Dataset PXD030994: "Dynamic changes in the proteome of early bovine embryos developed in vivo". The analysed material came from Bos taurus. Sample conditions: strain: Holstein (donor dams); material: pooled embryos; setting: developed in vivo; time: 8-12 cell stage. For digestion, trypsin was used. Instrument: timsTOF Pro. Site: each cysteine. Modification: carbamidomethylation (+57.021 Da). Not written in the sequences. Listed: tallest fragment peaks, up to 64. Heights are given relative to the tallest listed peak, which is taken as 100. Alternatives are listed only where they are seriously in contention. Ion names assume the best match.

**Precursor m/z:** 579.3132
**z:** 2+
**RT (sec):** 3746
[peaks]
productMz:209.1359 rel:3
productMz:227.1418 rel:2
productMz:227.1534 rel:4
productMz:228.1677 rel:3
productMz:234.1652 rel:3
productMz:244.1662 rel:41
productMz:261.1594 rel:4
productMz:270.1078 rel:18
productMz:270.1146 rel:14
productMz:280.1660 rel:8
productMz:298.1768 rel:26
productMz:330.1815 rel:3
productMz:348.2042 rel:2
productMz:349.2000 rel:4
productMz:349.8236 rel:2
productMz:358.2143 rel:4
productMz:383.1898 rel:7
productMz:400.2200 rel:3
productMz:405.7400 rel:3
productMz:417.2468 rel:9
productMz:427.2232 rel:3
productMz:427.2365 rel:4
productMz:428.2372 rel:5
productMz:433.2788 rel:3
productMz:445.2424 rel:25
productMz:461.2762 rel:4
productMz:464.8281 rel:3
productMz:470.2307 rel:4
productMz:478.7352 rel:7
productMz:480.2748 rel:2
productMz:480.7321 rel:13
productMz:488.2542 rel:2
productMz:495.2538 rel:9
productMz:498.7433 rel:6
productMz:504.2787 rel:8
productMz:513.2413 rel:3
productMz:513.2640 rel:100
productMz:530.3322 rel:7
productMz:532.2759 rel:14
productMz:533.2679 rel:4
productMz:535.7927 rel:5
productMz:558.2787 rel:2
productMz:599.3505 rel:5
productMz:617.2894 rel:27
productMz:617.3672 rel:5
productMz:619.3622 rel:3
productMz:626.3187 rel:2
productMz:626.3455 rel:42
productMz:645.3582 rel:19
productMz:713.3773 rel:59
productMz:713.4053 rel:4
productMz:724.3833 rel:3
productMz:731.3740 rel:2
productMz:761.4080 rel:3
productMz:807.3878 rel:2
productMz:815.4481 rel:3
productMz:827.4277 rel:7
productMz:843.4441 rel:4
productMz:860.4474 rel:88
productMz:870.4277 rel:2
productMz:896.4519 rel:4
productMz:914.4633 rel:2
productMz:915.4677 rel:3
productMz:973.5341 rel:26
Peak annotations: y2 244.1662; y5 513.2640; y6 626.3455; y7 713.3773; y8 860.4474; y9 973.5341; y10^2+ 535.7927; b3 298.1768; b4 445.2424; b5 532.2759; b6 645.3582; b9 914.4633; y2-NH3 227.1418; y5-H2O 495.2538; b3-H2O 280.1660; b4-H2O 427.2365; b9-H2O 896.4519; a4 417.2468; a5 504.2787; a6 617.3672; int. LF 261.1594; int. PGD 270.1078; int. LPGD 383.1898; int. LFSL 461.2762
Sequence: SPLFSLPGDPK
Certainty: very strong, 99%
Alternatives: none in contention
Modifications: none
Elemental formula: C54H84N12O16
Calculated mass: 1156.6128 Da
Intensity explained: 74%
Backbone bonds with an ion: 7 of 10
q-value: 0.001
Stretches of unproven order: P7-D9, P10-K11